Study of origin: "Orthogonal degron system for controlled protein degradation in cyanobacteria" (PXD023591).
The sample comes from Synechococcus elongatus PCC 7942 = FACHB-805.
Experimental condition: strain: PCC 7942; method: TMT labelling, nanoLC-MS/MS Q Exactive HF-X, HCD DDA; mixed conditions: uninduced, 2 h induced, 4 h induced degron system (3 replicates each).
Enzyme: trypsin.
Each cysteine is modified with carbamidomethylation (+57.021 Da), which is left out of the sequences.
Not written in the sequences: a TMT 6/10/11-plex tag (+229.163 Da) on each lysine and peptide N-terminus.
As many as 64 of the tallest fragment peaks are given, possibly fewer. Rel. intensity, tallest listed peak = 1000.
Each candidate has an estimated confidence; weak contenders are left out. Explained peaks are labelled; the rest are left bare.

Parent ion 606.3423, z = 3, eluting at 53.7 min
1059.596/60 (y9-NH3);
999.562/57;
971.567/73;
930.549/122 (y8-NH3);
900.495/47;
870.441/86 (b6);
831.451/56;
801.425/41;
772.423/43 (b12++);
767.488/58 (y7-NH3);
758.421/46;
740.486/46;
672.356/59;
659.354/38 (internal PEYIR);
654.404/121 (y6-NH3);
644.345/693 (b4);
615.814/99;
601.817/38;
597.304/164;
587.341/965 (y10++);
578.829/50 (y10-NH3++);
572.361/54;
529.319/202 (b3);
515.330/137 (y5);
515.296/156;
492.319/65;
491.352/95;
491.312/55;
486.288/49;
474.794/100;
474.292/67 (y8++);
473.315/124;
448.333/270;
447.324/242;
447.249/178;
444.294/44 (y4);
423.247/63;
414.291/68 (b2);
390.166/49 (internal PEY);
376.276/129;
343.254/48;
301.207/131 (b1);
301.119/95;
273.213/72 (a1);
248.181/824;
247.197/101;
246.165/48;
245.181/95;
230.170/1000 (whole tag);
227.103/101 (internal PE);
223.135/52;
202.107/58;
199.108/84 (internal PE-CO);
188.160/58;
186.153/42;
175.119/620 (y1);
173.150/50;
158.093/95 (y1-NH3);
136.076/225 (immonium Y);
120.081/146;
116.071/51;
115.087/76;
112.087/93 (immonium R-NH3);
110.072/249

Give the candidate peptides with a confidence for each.
ALDDPEYIRAAVVR
ID confidence: 99%